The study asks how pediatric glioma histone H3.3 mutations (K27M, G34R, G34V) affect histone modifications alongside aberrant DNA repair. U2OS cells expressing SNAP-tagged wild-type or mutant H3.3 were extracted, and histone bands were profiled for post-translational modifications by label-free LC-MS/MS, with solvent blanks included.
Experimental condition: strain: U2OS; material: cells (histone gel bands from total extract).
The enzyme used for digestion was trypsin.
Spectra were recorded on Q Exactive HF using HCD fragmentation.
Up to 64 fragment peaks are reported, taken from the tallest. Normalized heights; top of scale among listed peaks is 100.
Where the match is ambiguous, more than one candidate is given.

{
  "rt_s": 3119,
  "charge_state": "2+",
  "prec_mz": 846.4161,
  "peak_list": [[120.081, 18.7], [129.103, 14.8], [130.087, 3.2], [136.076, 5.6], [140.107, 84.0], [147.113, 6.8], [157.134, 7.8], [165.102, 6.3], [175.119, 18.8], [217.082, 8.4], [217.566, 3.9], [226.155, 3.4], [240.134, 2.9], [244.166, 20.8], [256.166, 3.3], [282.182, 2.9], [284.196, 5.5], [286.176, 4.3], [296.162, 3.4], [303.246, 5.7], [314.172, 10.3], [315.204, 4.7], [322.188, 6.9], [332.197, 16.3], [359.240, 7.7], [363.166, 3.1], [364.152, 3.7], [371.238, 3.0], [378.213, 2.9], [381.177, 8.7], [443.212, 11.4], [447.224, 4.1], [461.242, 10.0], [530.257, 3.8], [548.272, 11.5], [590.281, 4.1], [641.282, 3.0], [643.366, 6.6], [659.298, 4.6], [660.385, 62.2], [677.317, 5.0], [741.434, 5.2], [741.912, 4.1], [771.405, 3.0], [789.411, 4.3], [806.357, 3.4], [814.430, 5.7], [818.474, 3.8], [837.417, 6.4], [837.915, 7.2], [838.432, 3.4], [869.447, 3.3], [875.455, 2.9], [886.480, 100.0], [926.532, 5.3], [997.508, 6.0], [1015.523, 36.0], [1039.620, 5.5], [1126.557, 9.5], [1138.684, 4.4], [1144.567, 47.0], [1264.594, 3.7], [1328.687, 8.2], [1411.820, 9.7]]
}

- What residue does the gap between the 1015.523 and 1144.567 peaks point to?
  The residue mass of glutamate (E) is 129.043, which matches the gap of 129.044.

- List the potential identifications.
  TDFK(+56.03)EEPEPGFK(+56.03)R
Confidence: 90%

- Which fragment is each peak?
  y_7 = 886.480, y_5 = 660.385, y_9 = 1144.567, y_8 = 1015.523, y_1 = 175.119, F immonium = 120.081, int FK(+56.03) = 332.197, b_4 = 548.272, int K(+56.03)EE = 443.212, int K(+56.03)E = 314.172, int FK(+56.03)E = 461.242, y_9-H2O = 1126.557, int PEPG = 381.177, b_2 = 217.082, y_10 = 1328.687, y_2 = 359.240, precursor-H2O++ isotope = 837.915, precursor-H2O++ = 837.417, y_8-H2O = 997.508, b_5 = 677.317, int K(+56.03)E-CO = 286.176, int FK(+56.03)EE = 590.281, int DFK(+56.03) = 447.224, b_4-H2O = 530.257, b_3 = 364.152, int K(+56.03)E-H2O = 296.162, b_6 = 806.357, y_7-NH3 = 869.447

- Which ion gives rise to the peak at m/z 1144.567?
  The ion at m/z 1144.567 is y_9, corresponding to the last 9 residues (EEPEPGFKR), charge 1+.

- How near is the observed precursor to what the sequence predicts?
  The m/z should be 846.4174 in theory, so the error is -1.5 ppm.

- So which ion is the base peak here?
  m/z 886.480 is identified as y_7, representing the last 7 residues (PEPGFKR), charge 1+.

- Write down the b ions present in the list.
  b2, b3, b4, b5 and b6.